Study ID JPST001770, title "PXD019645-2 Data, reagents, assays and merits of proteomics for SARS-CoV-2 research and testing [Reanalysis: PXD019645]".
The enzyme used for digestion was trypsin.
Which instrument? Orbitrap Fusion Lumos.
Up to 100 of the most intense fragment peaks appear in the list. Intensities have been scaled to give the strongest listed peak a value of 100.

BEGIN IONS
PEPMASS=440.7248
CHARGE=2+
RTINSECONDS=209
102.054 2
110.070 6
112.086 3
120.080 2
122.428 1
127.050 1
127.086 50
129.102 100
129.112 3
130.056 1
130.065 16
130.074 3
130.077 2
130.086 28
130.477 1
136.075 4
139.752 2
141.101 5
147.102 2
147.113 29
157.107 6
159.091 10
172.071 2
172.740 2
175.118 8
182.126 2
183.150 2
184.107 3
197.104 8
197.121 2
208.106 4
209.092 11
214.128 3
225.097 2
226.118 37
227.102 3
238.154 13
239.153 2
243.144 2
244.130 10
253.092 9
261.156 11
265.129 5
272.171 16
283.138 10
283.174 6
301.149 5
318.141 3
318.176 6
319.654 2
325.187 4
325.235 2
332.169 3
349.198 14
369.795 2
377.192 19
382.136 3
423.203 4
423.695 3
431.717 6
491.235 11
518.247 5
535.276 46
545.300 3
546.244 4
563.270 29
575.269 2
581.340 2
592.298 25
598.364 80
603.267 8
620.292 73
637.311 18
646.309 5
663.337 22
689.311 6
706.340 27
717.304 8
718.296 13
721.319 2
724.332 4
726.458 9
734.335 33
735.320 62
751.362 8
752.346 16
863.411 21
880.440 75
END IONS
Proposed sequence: RGYWGNK (0.99)
Chemical formula: C40H57N13O10 | Theoretical neutral mass: 879.4351 Da | Share of listed intensity explained: 52% | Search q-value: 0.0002 | Observed mass: 879.435 Da | Order not fixed by the main ion series: none
Ion assignments: 129.10 (y1-18), 880.44 (prec), 620.29 (b5), 535.28 (a4), 734.34 (b6), 147.11 (y1), 563.27 (b4), 130.09 (y1-17), 706.34 (a6), 592.30 (a5), 377.19 (b3), 349.20 (a3), 261.16 (y2), 244.13 (y2-17), 159.09 (W immonium), 197.10 (b2-17), 603.27 (b5-17), 717.30 (b6-17), 318.18 (y3), 431.72 (prec-18^2+), 301.15 (y3-17), 724.33 (y6), 136.08 (Y immonium), 546.24 (b4-17), 112.09 (R-17 immonium), 129.11 (a1), 214.13 (b2), 243.14 (y2-18)